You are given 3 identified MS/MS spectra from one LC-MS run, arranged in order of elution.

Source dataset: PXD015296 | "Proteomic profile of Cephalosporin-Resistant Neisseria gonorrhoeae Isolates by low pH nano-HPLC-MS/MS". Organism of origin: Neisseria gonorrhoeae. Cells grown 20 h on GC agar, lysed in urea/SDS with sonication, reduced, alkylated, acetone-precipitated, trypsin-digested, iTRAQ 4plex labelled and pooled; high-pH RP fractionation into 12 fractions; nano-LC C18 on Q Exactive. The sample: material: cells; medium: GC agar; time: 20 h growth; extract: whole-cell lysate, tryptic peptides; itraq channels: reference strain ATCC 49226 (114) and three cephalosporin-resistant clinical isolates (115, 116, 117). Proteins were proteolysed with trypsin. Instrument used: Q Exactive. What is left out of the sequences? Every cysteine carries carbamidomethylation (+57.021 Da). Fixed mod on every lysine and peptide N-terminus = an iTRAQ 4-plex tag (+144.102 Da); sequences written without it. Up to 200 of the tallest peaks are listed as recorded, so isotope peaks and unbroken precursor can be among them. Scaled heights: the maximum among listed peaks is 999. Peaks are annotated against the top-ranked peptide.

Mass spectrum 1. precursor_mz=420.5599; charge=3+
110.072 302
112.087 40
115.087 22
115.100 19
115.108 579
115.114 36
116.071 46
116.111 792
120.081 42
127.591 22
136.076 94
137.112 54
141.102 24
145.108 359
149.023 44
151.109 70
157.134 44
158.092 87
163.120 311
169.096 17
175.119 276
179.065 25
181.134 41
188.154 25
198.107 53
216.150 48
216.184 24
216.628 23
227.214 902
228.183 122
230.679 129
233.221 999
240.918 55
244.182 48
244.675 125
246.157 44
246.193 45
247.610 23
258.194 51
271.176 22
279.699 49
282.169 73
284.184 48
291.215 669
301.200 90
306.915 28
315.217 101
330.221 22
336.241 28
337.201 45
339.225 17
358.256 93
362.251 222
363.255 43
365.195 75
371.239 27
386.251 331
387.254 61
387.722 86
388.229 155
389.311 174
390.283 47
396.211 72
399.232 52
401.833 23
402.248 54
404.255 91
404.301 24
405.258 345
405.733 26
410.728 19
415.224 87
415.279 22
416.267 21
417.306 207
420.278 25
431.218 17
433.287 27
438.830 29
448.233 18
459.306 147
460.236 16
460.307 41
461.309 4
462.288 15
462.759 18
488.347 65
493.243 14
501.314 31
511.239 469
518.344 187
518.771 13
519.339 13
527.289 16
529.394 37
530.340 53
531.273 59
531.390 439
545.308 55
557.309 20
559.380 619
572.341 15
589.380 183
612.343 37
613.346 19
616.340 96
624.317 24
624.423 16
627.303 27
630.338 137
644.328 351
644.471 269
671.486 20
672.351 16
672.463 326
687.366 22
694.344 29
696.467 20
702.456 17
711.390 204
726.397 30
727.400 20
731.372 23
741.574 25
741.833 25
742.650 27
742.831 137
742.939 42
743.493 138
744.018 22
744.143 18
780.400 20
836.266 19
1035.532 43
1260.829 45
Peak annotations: 112.087 immonium R-NH3, 115.108 reporter, 115.114 reporter, 116.111 reporter, 145.108 tag ion, 151.109 b1(2+), 158.092 y1-NH3, 175.119 y1, 216.628 b2(2+), 271.176 y2-NH3, 399.232 y3-NH3, 404.255 a2, 415.224 b2-NH3, 416.267 y3, 501.314 a3, 527.289 y4-H2O, 545.308 y4, 616.340 y5, 627.303 b4-NH3, 630.338 precursor(2+), 644.328 b4, 731.372 y6
Peptide call: RMPDAEQIR
Confidence in the match: 0.90
Close rivals: none found
Cleavages seen: 7 of 8 | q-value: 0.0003 | Stretches of unproven order: Q7-I8
Likely also present: IGAPENAPAK (3+, m/z 419.25): 291.215 y1, 315.217 b2, 362.251 y2, 386.251 b3, 459.306 y3, 530.340 y4, 612.343 b5

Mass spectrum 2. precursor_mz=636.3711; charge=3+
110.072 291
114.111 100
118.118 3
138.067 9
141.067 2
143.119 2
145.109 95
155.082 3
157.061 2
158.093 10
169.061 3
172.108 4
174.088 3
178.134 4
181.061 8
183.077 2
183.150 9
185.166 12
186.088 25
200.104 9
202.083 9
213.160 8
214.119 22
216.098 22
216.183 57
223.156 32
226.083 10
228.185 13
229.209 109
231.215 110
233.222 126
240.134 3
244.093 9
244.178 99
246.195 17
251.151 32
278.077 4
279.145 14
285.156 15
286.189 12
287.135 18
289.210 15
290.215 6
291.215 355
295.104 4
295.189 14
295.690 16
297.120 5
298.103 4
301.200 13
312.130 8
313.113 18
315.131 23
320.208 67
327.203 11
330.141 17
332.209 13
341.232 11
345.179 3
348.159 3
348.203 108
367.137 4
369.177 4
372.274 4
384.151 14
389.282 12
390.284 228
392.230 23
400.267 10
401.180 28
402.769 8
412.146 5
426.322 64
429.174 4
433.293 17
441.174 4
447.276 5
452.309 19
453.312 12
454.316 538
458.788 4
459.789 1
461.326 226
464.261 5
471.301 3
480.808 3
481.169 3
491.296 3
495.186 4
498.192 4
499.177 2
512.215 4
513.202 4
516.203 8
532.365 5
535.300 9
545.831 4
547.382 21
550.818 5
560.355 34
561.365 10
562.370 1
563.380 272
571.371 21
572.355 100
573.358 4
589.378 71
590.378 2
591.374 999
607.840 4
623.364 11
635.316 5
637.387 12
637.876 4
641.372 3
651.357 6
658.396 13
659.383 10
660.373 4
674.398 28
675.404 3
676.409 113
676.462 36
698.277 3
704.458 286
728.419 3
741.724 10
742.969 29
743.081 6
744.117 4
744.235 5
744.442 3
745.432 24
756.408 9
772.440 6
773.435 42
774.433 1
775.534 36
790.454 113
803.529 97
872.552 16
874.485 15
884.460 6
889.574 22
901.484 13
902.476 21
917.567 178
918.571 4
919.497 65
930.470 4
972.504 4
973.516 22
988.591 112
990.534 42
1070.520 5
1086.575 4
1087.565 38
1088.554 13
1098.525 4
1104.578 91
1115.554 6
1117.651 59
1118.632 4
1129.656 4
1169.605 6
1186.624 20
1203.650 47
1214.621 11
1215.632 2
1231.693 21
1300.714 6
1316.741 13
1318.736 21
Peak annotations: 110.072 immonium H, 114.111 reporter, 145.109 tag ion, 158.093 internal NA-CO, 172.108 internal QA-CO, 174.088 internal NS-CO, 185.166 internal IV-CO, 186.088 internal NA, 200.104 internal QA, 202.083 internal NS, 213.160 internal IV, 214.119 internal VN, 216.098 internal SQ, 216.183 a1, 223.156 internal LH-CO, 226.083 internal EN-H2O, 244.093 internal EN, 244.178 b1, 251.151 internal LH, 285.156 internal VNA, 287.135 internal SQA, 291.215 y1, 297.120 internal NAE-H2O, 312.130 internal NSQ-H2O, 315.131 internal NAE, 327.203 internal IVN, 330.141 internal NSQ, 341.232 b2, 348.203 internal PLH, 372.274 y2-H2O, 390.284 y2, 401.180 internal NSQA, 426.322 a3, 429.174 internal NAEN, 454.316 b3, 461.326 y3, 464.261 internal HIVN, 550.818 b9-NH3(2+), 560.355 internal PLHIV, 563.380 a4, 571.371 y4-H2O, 572.355 y4-NH3, 573.358 y4-NH3 iso1, 589.378 y4, 590.378 y4 iso1, 591.374 b4, 607.840 b10-NH3(2+), 651.357 b11-NH3(2+), 658.396 y5-H2O, 659.383 y5-NH3, 674.398 internal PLHIVN, 675.404 internal PLHIVN iso1, 676.409 y5, 676.462 a5, 704.458 b5, 772.440 y6-H2O, 773.435 y6-NH3, 774.433 y6-NH3 iso1, 775.534 a6, 790.454 y6, 803.529 b6, 889.574 a7, 901.484 y7-H2O, 902.476 y7-NH3, 917.567 b7, 918.571 b7 iso1, 919.497 y7, 973.516 y8-NH3, 990.534 y8, 1086.575 y9-H2O, 1104.578 y9, 1117.651 b9, 1186.624 y10-NH3, 1203.650 y10, 1231.693 b10, 1300.714 b11-H2O, 1316.741 y11, 1318.736 b11
Peptide call: VPLHIVNAENSQAVK
Confidence in the match: 0.99
Close rivals: none found
Cleavages seen: 14 of 14 | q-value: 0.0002 | From protein: Large ribosomal subunit protein bL25 (rplY, Q5F9F4) | Stretches of unproven order: none

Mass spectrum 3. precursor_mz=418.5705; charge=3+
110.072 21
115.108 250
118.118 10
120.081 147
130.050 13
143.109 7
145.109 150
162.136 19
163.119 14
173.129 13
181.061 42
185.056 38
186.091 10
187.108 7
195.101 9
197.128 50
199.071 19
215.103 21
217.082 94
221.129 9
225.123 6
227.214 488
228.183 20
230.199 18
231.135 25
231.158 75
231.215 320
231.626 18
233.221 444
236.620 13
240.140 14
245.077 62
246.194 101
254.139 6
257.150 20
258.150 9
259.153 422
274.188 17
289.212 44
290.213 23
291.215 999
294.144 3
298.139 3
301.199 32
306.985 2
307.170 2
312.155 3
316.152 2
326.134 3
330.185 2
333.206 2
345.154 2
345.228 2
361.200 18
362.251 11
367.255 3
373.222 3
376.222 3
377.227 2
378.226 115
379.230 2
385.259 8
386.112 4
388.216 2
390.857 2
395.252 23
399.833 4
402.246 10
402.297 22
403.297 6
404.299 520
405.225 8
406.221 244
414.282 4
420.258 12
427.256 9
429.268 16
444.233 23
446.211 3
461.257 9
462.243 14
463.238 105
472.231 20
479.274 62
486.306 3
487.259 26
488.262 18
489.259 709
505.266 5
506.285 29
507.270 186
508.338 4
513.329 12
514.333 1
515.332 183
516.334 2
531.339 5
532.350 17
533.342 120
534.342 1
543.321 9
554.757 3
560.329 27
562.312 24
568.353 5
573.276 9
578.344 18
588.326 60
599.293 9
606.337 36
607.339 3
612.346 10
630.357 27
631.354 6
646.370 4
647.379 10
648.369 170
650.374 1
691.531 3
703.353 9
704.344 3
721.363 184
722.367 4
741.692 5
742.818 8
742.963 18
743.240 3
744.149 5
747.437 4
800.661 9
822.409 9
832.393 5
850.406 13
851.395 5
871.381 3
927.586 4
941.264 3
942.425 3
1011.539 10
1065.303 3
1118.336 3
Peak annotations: 115.108 reporter, 120.081 immonium F, 145.109 tag ion, 187.108 internal VD-CO, 215.103 internal VD, 217.082 internal DE-CO, 231.158 a1, 245.077 internal DE, 259.153 b1, 274.188 y1-NH3, 291.215 y1, 298.139 internal TVD-H2O, 316.152 internal TVD, 378.226 a2, 379.230 a2 iso1, 404.299 y2, 406.221 b2, 479.274 a3, 489.259 b3-H2O, 507.270 b3, 515.332 y3-H2O, 516.334 y3-H2O iso1, 533.342 y3, 534.342 y3 iso1, 578.344 a4, 588.326 b4-H2O, 606.337 b4, 607.339 b4 iso1, 630.357 y4-H2O, 648.369 y4, 703.353 b5-H2O, 704.344 b5-NH3, 721.363 b5, 722.367 b5 iso1, 747.437 y5, 822.409 a6, 832.393 b6-H2O, 850.406 b6
Peptide call: NFTVDELK
Confidence in the match: 0.99
Close rivals: none found
Cleavages seen: 7 of 7 | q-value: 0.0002 | Stretches of unproven order: none